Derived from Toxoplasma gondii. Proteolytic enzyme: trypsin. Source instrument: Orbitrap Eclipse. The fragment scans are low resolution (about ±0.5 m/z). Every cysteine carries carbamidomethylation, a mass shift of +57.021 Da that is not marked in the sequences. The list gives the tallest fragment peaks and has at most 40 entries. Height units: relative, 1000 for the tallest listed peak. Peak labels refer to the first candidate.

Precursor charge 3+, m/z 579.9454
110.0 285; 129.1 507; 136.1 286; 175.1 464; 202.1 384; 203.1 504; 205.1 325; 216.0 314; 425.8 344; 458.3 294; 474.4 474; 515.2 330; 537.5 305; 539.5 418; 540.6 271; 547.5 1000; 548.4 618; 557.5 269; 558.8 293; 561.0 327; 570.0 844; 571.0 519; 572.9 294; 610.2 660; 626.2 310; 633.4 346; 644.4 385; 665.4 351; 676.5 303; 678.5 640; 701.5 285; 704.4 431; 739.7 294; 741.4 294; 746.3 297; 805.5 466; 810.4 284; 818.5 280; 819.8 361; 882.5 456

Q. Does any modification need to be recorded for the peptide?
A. Yes, the peptide is modified: oxidation on M11.

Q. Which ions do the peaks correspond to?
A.
imm H: 110.0
imm Y: 136.1
y1: 175.1
a2: 203.1
b8-H2O++: 458.3
y10++: 570.0
y5: 633.4
y6: 704.4
y7: 805.5

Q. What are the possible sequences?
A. TEQQLGYLTAM[+15.9949]HSSR, probability 0.99

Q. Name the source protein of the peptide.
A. Rhoptry metalloprotease toxolysin TLN1 (TLN1, S8G9G0), residues 1474 to 1488.

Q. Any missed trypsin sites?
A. There are none.

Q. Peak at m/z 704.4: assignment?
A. The identity of the m/z 704.4 peak is y6: the last 6 residues (AMHSSR), charge 1+.